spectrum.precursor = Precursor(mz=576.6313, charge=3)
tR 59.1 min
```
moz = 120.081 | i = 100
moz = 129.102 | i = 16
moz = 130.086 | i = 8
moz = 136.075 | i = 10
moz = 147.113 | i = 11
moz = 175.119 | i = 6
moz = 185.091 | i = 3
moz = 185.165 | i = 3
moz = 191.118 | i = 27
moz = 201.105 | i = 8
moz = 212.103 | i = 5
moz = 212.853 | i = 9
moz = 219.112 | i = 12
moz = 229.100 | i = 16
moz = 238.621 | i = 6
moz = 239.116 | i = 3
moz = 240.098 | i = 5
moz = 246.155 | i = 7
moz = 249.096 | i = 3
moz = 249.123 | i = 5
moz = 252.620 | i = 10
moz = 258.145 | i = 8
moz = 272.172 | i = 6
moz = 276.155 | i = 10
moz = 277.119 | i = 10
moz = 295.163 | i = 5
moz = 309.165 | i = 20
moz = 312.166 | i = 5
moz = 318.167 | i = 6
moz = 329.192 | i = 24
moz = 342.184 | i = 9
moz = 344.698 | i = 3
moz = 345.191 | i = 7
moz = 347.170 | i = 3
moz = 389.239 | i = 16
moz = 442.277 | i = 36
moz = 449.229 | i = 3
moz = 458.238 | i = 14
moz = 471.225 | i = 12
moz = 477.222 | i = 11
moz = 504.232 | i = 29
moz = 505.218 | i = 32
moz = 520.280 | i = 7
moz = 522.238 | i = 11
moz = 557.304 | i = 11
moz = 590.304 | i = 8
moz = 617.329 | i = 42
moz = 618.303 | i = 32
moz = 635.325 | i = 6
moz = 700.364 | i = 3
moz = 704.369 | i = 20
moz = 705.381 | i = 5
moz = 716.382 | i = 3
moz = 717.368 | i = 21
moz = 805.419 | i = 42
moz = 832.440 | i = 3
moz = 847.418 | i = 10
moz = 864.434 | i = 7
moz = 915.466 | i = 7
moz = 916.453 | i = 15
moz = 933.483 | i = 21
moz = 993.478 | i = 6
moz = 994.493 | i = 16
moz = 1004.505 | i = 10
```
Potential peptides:
* QQQHLVFETPMLEK	99%
Mods: none
Calculated mass: 1726.8712 Da
Cleavages seen: 9 of 13
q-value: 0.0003
Taxon: Dreissena polymorpha
Neutral mass: 1726.872 Da
Order taken from the database: Q1-H4, E8-T9
Peak annotations: 120.081: Imm-F, 129.102: y1-H2O+, 130.086: y1-NH3+, 147.113: y1+, 201.105: int PM-CO, 229.100: int PM, 239.116: b2-H2O+, 240.098: b2-NH3+, 249.123: int FE-CO, 252.620: b4-H2O++, 258.145: y2-H2O+, 276.155: y2+, 277.119: int FE, 309.165: y5++, 318.167: b5++, 342.184: int PML, 389.239: y3+, 471.225: int PMLE, 504.232: b4-H2O+, 505.218: b4-NH3+, 520.280: y4+, 522.238: b4+, 617.329: y5+, 618.303: b5-NH3+, 635.325: b5+, 700.364: y6-H2O+, 716.382: b6-H2O+, 717.368: b6-NH3+, 847.418: y7+, 864.434: b7-NH3+, 993.478: b8-NH3+, 994.493: y8+
Likely interfering peptide: FAQTFDIGPR, 2+, precursor 576.30. Ions: 175.119: y1+, 219.112: b2+, 272.172: y2+, 329.192: y3+, 347.170: b3+, 442.277: y4+, 557.304: y5+, 704.369: y6+, 805.419: y7+, 933.483: y8+

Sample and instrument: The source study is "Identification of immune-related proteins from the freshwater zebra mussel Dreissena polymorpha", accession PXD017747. The sample comes from Dreissena polymorpha. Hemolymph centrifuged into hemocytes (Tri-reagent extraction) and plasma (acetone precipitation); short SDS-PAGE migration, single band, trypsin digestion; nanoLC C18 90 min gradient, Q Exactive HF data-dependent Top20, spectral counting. The proteins underwent trypsin digestion. Instrument of acquisition: Q Exactive HF.